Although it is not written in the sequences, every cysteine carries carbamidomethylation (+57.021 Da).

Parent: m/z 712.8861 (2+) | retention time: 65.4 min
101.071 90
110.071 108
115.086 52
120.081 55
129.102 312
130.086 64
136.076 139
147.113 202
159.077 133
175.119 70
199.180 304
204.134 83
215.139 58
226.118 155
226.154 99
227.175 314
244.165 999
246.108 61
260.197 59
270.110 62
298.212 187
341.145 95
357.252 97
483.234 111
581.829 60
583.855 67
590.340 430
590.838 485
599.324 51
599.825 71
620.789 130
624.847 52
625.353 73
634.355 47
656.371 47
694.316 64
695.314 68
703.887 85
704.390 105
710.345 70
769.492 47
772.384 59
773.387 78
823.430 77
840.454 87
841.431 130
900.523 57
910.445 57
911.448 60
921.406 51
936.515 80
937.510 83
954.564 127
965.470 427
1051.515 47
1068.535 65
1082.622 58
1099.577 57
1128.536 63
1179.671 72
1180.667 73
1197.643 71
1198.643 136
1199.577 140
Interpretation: TGSPQDANAILIPK
ID confidence: highly likely
PTMs: none
Observed mass: 1423.758 Da
Residues the ladder does not order: T1-G2, D6-L11
Peak assignments: {"101.07": "imm(Q)", "129.10": "y1-H2O", "130.09": "y1-NH3", "147.11": "y1", "159.08": "b2", "226.15": "y2-H2O", "244.17": "y2", "246.11": "b3", "298.21": "internal-AIL", "341.15": "internal-PQD", "357.25": "y3", "581.83": "y11-NH3^2+", "590.34": "y11^2+", "590.84": "y11^2+ isotope", "624.85": "y12-H2O^2+", "625.35": "y12-H2O^2+ isotope", "703.89": "precursor-H2O^2+", "704.39": "precursor-H2O^2+ isotope", "954.56": "y9", "1051.52": "b11-NH3", "1068.54": "b11", "1082.62": "y10", "1179.67": "y11", "1180.67": "y11 isotope"}

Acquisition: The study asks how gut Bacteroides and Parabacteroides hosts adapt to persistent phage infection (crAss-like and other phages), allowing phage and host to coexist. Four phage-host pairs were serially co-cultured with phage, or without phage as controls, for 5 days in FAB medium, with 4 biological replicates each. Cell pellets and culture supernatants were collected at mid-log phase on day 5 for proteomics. Protein cleavage by trypsin. Spectra were acquired by HCD fragmentation; the instrument was Orbitrap Exploris 480.